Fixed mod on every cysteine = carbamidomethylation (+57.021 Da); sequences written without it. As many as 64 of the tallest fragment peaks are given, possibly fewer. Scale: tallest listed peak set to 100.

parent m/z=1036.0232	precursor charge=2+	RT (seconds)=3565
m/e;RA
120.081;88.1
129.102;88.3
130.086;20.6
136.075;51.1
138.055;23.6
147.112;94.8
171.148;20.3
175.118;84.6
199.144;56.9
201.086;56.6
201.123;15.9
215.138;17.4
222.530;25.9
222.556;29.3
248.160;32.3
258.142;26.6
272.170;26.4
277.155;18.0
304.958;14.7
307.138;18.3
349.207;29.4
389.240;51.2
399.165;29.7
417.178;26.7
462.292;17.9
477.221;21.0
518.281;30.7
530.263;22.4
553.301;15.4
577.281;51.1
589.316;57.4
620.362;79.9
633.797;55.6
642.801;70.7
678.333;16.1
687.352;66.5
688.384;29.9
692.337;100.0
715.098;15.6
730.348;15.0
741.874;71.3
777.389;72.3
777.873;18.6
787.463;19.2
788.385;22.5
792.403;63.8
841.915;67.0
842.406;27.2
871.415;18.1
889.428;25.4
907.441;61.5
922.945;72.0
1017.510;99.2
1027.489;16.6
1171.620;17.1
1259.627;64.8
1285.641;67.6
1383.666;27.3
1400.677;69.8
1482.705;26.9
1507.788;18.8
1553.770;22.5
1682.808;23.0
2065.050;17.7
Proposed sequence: NIDRETSHVTMVVAELEK - 90%
PTMs: none
Calculated mass: 2070.0416 Da
Mass error: -4.7 ppm
Bonds covered: 7 of 17
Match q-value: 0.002
Fragment annotation: y1-H2O 129.102; y1-NH3 130.086; y1 147.112; y2-H2O 258.142; y3 389.240; y4 518.281; b10²⁺ 577.281; y5 589.316; b11-H2O²⁺ 633.797; b11²⁺ 642.801; y6 688.384; b12²⁺ 692.337; b13²⁺ 741.874; b14²⁺ 777.389; y7 787.463; b15²⁺ 841.915; b12 1383.666; b14 1553.770; b15 1682.808

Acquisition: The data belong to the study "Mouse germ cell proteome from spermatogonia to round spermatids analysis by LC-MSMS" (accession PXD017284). Sample from Mus musculus. Conditions of this sample: material: male germ cells; time: round spermatids; fraction: fraction 1. The protease used was trypsin. The spectra come from Q Exactive HF, and fragmentation was by HCD.